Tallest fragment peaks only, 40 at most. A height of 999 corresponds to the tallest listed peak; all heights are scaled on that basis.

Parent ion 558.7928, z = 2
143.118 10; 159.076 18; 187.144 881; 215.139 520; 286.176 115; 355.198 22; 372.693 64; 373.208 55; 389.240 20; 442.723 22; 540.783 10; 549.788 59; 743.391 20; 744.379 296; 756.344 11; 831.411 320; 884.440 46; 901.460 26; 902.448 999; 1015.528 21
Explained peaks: 389.24 [y3]; 744.38 [y6]; 372.69 [y6++]; 831.41 [y7]; 902.45 [y8]; 1015.53 [y9]; 215.14 [b2]; 286.18 [b3]; 373.21 [b4]; 884.44 [y8-H2O]; 442.72 [y8-H2O++]; 355.20 [b4-H2O]; 187.14 [a2]; 549.79 [prec-H2O++]; 159.08 [internal AS]
Peptide call: TLASPEQ(deam)LEK
Est. probability: 99%
Chemical formula: C48H81N11O19 | Source protein: TSC22 domain family protein 3 (TSC22D3, Q99576) | Residues: 99-108 | Measured neutral mass: 1115.571 Da | Order taken from the database: P5-Q7, L8-K10

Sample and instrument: The biological source of the sample is Homo sapiens. The protease here was trypsin. MS2 fragmentation method: HCD.